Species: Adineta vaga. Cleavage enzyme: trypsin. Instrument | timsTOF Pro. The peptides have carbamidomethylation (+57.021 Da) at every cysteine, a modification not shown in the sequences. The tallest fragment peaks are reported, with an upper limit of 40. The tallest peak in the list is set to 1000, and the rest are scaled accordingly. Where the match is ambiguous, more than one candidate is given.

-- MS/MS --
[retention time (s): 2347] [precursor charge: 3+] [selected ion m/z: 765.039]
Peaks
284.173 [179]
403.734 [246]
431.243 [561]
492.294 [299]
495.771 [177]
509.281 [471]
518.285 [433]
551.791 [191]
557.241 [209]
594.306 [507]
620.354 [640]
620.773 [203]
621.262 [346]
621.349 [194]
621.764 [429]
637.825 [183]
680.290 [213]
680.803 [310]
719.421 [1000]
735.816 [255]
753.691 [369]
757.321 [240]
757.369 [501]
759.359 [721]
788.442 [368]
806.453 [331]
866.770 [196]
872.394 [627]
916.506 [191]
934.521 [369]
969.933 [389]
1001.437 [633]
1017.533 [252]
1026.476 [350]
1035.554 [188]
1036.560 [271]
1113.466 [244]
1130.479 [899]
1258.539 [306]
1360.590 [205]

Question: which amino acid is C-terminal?
K = lysine.

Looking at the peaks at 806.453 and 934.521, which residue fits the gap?
The peaks are 128.068 apart, matching glutamine (Q) with residue mass 128.059.

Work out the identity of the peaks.
* 284.173 = y2
* 403.734 = b7 2+
* 431.243 = y3
* 492.294 = b4
* 509.281 = b9-H2O 2+
* 518.285 = b9 2+
* 594.306 = y4
* 620.354 = b5
* 620.773 = y9-H2O 2+
* 621.262 = y9-NH3 2+
* 621.764 = y9-NH3 2+ isotope
* 637.825 = b11-H2O 2+
* 680.290 = y10 2+
* 719.421 = b6
* 735.816 = y11-NH3 2+
* 757.369 = y5
* 759.359 = parent-NH3 3+
* 788.442 = b7-H2O
* 806.453 = b7
* 872.394 = y6
* 916.506 = b8-H2O
* 934.521 = b8
* 969.933 = y15 2+
* 1001.437 = y7
* 1026.476 = y16 2+
* 1035.554 = b9
* 1113.466 = y8-NH3
* 1130.479 = y8
* 1258.539 = y9

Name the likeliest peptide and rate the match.
IQLHQVSQTQEEDYYFHK
How sure: 0.99
Other contenders: none

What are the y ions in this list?
y2, y3, y4, y5, y6, y7, y8, y9, y10, y15 and y16.

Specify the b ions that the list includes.
b4, b5, b6, b7, b8 and b9.

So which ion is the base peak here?
What appears at m/z 719.421 is b6, namely the first 6 residues (IQLHQV), charge 1+.